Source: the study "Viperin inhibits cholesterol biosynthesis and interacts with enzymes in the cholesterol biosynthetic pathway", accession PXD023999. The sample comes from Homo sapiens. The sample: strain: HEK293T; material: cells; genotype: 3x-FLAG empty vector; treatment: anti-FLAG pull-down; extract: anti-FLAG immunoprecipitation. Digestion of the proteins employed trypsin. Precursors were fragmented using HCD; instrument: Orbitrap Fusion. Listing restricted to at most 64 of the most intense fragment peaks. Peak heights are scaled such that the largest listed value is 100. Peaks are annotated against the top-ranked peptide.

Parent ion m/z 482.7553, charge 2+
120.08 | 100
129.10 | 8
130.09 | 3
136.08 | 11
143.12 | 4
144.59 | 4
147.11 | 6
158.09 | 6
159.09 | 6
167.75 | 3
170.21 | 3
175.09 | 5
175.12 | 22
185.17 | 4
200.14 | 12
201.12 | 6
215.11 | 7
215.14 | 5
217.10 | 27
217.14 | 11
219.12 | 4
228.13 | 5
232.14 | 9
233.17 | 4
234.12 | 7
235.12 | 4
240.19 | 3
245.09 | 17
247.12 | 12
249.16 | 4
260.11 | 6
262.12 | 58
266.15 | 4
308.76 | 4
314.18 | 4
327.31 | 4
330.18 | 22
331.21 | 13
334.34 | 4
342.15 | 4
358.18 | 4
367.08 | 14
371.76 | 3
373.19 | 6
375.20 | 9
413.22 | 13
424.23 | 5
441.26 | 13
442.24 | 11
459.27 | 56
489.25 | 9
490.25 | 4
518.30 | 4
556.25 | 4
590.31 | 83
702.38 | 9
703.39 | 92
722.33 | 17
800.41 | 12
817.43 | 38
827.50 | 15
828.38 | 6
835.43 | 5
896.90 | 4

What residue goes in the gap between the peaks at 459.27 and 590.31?
A difference of 131.04 is observed; it matches methionine (M), residue mass 131.04.

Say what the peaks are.
175.12 y1 +R, 232.14 y2 +G, 331.21 y3 +V, 459.27 y4 +Q, 590.31 y5 +M, 703.39 y6 +L, 817.43 y7 +N, 262.12 b2 +FN, 375.20 b3 +L, 158.09 y1-NH3, 215.11 y2-NH3, 314.18 y3-NH3, 441.26 y4-H2O, 442.24 y4-NH3, 800.41 y7-NH3, 245.09 b2-NH3, 358.18 b3-NH3, 234.12 a2, 200.14 int(NL-CO), 228.13 int(NL), 260.11 int(MQ), 120.08 F immonium

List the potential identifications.
#1 FNLMQVGR (confidence 99%)

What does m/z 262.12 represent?
The signal at m/z 262.12 corresponds to b2, namely the first 2 residues (FN), charge 1+.

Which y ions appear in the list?
y1, y2, y3, y4, y5, y6 and y7.